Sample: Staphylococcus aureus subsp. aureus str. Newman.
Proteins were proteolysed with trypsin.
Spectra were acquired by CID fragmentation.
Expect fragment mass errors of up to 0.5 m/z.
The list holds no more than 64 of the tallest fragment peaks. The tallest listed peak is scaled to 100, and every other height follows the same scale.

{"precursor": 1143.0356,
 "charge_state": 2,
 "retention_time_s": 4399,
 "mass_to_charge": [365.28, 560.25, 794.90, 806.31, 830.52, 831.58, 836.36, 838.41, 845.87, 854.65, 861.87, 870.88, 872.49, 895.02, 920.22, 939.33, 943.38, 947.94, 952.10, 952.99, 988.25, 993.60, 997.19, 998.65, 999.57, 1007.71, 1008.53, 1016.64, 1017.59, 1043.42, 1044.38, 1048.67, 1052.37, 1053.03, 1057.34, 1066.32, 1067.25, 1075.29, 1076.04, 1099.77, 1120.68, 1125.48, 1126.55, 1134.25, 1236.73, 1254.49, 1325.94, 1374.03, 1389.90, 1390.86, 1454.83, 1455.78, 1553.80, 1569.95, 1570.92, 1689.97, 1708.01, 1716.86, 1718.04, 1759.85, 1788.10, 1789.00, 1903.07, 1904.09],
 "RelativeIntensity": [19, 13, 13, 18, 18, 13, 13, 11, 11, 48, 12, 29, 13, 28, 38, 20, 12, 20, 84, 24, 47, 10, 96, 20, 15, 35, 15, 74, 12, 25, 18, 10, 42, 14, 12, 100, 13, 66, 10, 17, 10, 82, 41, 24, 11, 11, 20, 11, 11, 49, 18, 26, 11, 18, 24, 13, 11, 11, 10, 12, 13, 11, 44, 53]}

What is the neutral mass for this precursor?
Taking the proton mass 1.00728 off the m/z and then multiplying by 2 gives 2284.057 Da.

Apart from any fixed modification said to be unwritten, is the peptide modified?
Yes, it has a heavy SILAC label on K9, a heavy SILAC label on R10 and a heavy SILAC label on K19.

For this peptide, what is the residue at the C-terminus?
Lysine (K)

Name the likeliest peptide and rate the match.
#1 YEVGEGMEK(+8.01)R(+10.01)EENFADEVK(+8.01) (99%)

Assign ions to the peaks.
y7 830.52, y10 1254.49, y11 1390.86, y14 1708.01, y14^2+ 854.65, y16^2+ 947.94, y17^2+ 997.19, b12 1455.78, b13 1569.95, b14 1716.86, b15 1788.10, b16 1903.07, b16^2+ 952.10, b17^2+ 1016.64, b18^2+ 1066.32, y3-H2O 365.28, y10-H2O 1236.73, y14-H2O 1689.97, y17-H2O^2+ 988.25, b5-H2O 560.25, precursor-H2O^2+ 1134.25, b14 M+1 1718.04, b15 M+1 1789.00, b16 M+1 1904.09